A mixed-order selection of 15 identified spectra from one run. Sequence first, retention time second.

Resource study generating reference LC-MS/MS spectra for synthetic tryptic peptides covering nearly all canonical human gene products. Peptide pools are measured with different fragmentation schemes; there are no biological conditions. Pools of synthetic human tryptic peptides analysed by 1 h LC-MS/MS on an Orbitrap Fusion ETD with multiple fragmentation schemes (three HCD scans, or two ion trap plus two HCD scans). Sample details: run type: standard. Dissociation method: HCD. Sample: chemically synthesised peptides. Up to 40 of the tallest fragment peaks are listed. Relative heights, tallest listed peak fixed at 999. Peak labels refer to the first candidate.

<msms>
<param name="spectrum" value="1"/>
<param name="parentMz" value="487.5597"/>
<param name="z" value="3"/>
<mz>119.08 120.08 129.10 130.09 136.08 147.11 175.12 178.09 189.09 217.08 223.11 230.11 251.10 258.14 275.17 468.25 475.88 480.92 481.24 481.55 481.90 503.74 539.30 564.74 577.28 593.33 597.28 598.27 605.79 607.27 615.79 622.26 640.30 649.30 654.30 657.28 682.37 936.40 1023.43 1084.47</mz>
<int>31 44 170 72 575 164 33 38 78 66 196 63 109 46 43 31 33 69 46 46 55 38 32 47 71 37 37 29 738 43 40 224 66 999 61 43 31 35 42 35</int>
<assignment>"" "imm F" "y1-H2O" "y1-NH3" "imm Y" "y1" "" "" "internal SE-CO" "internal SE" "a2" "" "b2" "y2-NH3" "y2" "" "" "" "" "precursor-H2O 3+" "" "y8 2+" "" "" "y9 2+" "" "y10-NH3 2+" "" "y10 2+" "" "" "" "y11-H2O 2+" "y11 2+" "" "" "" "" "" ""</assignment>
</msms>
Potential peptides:
1. YSGFERSETEQK (99%)
Recorded at 16.9 min

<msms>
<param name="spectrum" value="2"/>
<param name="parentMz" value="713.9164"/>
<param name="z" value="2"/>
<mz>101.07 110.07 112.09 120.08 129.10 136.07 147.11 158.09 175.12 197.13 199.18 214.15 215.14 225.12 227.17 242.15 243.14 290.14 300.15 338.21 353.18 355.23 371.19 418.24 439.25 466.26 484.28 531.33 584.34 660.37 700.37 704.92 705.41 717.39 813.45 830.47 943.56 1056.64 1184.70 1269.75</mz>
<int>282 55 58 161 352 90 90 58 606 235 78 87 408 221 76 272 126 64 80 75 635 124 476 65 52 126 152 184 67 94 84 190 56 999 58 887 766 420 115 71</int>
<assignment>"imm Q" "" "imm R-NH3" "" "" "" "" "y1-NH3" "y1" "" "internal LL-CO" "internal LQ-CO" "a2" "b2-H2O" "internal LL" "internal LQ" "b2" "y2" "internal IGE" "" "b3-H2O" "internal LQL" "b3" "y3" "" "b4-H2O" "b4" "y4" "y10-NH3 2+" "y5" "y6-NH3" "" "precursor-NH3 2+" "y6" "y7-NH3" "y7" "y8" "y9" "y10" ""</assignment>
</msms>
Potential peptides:
1. ELQLLIGELKDR (99%)
Recorded at 44.8 min

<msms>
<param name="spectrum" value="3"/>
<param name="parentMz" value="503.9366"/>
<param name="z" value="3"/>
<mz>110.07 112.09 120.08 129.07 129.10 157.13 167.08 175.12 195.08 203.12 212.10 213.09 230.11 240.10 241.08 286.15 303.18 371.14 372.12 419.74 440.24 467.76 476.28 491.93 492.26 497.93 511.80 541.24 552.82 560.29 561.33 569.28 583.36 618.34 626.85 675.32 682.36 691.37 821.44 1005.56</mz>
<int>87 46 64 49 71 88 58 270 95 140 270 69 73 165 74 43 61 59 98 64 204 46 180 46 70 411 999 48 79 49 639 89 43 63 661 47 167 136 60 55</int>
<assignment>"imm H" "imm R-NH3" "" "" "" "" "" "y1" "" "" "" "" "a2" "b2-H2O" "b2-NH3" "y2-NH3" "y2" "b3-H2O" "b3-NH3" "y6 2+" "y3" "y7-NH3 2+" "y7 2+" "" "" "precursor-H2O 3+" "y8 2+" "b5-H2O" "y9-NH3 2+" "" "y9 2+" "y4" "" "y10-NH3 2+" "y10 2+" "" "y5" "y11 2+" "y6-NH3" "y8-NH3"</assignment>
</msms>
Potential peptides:
1. QEMVALRLEHQR (99%)
Recorded at 26.4 min

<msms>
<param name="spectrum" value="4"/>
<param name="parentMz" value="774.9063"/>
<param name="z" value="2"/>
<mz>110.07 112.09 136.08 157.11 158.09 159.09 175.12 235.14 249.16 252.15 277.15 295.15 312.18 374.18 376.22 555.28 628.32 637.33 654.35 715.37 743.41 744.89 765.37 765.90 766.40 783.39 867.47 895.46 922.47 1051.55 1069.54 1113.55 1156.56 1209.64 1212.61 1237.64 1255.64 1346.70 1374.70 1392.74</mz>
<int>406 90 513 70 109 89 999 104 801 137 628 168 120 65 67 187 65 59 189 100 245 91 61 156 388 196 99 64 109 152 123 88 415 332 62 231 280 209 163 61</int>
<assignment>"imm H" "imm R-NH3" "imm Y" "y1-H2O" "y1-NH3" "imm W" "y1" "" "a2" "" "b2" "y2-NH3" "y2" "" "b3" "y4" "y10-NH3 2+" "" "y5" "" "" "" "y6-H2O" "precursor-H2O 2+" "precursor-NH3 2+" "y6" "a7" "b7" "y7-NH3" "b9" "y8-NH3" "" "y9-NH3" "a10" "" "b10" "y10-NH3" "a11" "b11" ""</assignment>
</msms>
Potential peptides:
1. LYVSFREVGWHR (99%)
Recorded at 35.9 min

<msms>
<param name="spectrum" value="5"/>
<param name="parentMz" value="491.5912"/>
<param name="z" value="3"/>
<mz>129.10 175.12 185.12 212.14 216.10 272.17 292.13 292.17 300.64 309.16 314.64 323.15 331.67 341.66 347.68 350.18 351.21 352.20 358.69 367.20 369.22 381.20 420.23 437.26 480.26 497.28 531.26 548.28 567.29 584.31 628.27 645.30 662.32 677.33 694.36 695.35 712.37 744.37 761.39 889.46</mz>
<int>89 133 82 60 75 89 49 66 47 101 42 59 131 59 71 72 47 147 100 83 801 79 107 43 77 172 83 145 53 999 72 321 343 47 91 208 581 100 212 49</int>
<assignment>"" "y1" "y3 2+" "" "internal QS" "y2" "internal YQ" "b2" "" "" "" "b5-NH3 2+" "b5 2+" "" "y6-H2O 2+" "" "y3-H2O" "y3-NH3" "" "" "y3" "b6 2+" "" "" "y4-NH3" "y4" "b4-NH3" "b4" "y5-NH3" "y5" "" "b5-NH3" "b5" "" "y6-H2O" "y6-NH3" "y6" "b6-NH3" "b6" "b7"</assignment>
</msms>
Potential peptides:
1. KYQQNVQSQPPR (99%)
Recorded at 12.9 min

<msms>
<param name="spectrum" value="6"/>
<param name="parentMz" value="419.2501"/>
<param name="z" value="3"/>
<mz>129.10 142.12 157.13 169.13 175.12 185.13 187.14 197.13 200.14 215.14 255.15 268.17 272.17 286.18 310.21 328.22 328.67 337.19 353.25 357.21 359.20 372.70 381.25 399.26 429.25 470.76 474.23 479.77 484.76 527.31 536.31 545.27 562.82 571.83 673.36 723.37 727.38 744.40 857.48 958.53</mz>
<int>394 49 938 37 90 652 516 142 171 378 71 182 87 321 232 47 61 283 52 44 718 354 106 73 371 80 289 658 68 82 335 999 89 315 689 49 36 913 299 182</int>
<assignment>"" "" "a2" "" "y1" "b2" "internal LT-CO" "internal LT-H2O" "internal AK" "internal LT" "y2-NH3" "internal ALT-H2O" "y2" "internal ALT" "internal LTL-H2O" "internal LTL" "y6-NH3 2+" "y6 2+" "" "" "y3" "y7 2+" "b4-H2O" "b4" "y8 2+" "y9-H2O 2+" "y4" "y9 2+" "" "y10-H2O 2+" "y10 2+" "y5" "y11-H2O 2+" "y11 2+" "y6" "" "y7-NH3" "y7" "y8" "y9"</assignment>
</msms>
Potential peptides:
1. LALTLAKADSPR (99%)
Recorded at 30.5 min

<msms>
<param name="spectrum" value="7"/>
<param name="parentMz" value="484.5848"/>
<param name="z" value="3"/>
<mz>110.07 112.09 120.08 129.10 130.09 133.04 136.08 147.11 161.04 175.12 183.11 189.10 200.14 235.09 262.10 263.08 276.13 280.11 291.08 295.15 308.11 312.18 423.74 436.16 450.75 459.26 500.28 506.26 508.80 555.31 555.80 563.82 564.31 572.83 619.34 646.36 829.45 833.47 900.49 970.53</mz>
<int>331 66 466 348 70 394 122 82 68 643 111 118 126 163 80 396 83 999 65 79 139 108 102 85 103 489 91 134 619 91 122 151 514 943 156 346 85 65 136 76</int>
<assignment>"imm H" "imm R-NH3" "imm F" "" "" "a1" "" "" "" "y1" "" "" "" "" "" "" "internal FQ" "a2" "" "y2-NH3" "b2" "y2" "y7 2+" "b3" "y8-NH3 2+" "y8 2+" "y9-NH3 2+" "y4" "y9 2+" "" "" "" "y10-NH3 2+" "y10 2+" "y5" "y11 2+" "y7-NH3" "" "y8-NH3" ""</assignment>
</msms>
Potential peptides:
1. C[+57.0215]FQVAARLGHHR (99%)
Recorded at 19.5 min

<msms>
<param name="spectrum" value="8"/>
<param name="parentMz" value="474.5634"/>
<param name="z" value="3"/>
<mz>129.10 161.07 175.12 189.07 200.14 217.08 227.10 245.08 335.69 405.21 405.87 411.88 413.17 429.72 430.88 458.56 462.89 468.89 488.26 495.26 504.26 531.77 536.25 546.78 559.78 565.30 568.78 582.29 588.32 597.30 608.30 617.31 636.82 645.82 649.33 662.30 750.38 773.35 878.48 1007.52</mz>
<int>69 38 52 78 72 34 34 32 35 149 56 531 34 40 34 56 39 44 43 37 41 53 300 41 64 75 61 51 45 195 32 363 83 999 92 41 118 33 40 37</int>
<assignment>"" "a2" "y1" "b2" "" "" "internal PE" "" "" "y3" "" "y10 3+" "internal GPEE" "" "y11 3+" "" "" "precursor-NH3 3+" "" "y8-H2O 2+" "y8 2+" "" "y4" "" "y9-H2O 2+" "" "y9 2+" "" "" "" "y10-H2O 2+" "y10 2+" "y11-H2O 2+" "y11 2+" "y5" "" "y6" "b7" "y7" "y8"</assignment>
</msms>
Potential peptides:
1. MGPEEKTIMTER (99%)
Recorded at 24.0 min

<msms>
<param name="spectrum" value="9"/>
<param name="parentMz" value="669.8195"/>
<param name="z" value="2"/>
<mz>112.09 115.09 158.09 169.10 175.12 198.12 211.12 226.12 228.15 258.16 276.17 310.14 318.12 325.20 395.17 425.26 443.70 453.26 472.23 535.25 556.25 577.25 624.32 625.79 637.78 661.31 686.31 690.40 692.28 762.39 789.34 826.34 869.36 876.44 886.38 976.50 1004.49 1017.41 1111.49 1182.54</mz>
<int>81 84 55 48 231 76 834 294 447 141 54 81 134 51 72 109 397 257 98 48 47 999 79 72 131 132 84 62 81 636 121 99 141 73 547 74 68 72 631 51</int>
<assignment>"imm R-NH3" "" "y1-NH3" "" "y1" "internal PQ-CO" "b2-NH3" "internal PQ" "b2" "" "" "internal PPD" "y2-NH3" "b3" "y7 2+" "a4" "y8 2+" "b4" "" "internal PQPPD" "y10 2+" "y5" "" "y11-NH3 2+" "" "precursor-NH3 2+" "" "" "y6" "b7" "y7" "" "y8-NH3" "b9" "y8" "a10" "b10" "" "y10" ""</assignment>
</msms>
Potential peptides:
1. ARPQPPDGGQC[+57.0215]R (99%)
Recorded at 11.6 min

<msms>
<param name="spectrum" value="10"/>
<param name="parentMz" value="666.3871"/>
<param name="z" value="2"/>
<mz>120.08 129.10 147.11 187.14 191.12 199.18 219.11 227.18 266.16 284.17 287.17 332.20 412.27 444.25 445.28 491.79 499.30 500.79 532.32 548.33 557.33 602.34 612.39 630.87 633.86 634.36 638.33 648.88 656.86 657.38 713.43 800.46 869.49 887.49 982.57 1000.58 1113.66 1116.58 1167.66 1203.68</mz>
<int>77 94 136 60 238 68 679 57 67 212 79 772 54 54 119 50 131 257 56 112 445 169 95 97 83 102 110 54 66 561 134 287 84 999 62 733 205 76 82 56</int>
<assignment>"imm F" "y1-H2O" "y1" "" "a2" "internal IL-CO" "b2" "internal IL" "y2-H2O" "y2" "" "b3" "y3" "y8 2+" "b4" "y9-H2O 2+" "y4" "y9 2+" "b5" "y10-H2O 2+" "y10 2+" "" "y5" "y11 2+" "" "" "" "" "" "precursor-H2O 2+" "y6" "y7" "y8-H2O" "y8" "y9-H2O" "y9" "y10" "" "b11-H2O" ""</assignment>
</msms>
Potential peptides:
1. AFILSSTLSKHK (99%)
Recorded at 30.0 min

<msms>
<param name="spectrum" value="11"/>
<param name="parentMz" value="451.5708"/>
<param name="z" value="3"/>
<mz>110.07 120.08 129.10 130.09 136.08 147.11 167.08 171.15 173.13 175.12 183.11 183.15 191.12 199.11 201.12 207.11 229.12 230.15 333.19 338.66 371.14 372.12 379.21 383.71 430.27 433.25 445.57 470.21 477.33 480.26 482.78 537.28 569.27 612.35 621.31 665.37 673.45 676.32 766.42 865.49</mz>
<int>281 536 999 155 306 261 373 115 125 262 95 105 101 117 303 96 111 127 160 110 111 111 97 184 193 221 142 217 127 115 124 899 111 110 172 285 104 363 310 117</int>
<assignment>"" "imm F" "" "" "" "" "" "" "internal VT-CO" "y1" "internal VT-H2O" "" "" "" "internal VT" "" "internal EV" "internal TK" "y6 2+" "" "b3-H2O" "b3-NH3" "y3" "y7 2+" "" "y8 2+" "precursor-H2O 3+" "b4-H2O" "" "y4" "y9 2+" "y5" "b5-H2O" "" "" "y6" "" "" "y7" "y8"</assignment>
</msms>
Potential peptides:
1. QMEVVTKGTGFR (99%)
Recorded at 25.7 min

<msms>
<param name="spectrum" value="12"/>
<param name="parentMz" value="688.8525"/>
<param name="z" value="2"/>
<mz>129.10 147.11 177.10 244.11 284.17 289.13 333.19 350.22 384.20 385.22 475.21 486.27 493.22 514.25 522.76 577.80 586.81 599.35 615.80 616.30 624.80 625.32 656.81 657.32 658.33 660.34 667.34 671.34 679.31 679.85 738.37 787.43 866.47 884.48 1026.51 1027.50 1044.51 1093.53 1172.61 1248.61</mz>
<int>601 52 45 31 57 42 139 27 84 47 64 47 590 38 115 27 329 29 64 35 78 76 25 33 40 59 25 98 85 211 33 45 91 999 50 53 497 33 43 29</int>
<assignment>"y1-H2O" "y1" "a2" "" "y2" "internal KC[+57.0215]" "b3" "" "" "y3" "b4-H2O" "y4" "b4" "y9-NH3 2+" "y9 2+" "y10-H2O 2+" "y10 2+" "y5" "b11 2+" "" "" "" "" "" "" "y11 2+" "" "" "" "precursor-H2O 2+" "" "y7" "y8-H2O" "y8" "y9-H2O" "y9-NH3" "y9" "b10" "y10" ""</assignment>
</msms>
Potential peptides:
1. GFKC[+57.0215]PSTLTTHK (99%)
Recorded at 19.2 min

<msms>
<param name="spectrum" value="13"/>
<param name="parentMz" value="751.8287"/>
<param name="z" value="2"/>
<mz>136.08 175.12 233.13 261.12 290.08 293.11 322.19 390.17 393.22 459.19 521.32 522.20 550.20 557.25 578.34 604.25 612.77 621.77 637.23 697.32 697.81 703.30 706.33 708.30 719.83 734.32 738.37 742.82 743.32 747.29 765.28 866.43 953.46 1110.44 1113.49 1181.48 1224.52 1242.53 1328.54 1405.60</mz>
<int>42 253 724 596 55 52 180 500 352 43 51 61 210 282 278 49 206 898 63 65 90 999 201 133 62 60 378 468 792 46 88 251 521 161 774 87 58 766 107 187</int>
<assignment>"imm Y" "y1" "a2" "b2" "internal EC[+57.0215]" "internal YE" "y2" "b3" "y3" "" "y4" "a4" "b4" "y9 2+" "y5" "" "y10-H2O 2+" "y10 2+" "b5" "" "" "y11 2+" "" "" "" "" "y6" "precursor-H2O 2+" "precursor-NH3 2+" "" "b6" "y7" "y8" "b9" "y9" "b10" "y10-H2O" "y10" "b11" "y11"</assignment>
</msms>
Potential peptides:
1. PYEC[+57.0215]SQC[+57.0215]GKAFR (99%)
Recorded at 17.4 min

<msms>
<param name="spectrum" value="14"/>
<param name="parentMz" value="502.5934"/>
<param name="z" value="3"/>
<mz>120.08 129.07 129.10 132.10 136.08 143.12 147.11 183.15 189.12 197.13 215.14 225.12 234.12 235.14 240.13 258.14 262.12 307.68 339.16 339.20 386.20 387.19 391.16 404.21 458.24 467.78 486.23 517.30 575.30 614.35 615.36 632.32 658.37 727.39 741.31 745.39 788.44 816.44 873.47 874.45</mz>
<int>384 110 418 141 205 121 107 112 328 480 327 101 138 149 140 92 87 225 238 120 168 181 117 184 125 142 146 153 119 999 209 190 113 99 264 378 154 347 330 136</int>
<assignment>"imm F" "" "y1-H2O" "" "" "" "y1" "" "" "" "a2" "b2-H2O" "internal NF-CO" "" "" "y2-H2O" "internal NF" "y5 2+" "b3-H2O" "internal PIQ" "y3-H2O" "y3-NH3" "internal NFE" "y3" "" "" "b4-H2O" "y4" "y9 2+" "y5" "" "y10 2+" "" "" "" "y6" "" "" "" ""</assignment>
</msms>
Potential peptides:
1. EINFEKMPIQEK (99%)
Recorded at 34.1 min

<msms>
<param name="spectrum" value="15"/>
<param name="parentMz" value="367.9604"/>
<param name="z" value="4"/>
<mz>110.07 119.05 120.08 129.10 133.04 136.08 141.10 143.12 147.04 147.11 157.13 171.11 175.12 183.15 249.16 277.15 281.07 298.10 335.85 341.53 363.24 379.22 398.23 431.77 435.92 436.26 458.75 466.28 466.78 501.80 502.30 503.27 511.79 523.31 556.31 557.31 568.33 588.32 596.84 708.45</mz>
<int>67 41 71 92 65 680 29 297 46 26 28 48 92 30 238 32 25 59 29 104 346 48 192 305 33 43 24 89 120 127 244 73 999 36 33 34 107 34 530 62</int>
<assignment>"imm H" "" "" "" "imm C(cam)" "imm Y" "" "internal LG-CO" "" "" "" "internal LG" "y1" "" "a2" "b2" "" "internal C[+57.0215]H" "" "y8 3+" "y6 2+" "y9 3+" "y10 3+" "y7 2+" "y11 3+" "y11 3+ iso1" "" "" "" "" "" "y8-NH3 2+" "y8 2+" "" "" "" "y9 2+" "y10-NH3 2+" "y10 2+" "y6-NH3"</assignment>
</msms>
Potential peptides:
1. YLGIC[+57.0215]HPLRALR (99%)
Recorded at 31.0 min